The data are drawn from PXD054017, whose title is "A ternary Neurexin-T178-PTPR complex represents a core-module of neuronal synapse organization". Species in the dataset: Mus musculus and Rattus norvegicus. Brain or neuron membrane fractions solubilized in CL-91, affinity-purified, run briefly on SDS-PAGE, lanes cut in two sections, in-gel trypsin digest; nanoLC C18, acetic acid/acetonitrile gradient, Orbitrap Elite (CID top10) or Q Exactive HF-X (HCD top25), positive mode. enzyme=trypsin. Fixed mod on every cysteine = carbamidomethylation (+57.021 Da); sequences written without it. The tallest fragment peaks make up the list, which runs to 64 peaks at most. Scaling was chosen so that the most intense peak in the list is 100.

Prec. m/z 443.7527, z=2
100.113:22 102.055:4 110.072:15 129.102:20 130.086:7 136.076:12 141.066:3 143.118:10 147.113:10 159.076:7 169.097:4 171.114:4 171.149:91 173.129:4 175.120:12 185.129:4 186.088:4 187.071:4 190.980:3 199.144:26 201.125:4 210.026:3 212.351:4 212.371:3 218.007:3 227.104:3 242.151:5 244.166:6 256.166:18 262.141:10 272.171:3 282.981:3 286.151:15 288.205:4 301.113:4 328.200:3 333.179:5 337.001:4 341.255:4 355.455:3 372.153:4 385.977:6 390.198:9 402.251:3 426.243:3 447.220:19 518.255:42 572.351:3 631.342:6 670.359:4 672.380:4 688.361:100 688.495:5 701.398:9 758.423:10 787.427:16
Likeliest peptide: VVGLGAQDK
Posterior probability: 98%
Molecular formula: C38H67N11O13
Calculated mass: 885.4920 Da
Cleavages seen: 7 of 8
Precursor neutral mass: 885.491 Da
Assigned peaks:
129.102,y1-H2O
130.086,y1-NH3
143.118,int GL-CO
147.113,y1
171.114,int GL
171.149,a2
199.144,b2
242.151,int LGA
256.166,b3
262.141,y2
372.153,int GAQD
390.198,y3
518.255,y5
631.342,y6
670.359,y7-H2O
688.361,y7
787.427,y8